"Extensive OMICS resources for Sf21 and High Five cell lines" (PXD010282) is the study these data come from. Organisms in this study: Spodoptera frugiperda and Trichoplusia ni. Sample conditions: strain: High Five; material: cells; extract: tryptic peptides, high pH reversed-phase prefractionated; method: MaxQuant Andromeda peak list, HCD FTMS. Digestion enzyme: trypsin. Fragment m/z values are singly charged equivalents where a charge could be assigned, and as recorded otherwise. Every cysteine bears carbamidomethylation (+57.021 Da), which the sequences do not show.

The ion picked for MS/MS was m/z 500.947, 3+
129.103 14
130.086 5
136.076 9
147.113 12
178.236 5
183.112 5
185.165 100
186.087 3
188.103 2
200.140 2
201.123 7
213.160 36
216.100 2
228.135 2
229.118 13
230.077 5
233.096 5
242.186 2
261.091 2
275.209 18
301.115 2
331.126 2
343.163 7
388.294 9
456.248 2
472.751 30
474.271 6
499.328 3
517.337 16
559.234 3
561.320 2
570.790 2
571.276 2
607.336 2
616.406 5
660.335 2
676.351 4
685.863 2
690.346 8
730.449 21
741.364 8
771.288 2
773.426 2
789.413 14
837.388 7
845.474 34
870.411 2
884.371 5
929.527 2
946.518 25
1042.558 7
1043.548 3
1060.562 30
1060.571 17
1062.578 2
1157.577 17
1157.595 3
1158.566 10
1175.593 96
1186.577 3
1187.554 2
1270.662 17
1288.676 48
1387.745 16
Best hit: IVIDNTDNVEIKK [very strong]
Mods: none
Calculated mass: 1499.8195 Da
Matched intensity: 78%
Cleavages seen: 12 of 12
Source protein: Venom dipeptidyl peptidase 4 (LOC113501552, A0A7E5WD01)
Protein positions: 558-570
Residues whose order the peaks leave open: none
Fragment matches:
129.103	y1-H2O
130.086	y1-NH3
147.113	y1
185.165	a2
188.103	internal NT-CO
201.123	internal ID-CO
213.160	b2
216.100	internal NT
229.118	internal ID
230.077	internal DN
242.186	internal IK
275.209	y2
331.126	internal DNT
343.163	internal IDN
388.294	y3
456.248	internal NVEI
499.328	y4-H2O
517.337	y4
616.406	y5
685.863	y12-NH3^2
730.449	y6
845.474	y7
946.518	y8
1042.558	y9-H2O
1043.548	y9-NH3
1060.562	y9
1157.577	y10-H2O
1158.566	y10-NH3
1175.593	y10
1270.662	y11-H2O
1288.676	y11
1387.745	y12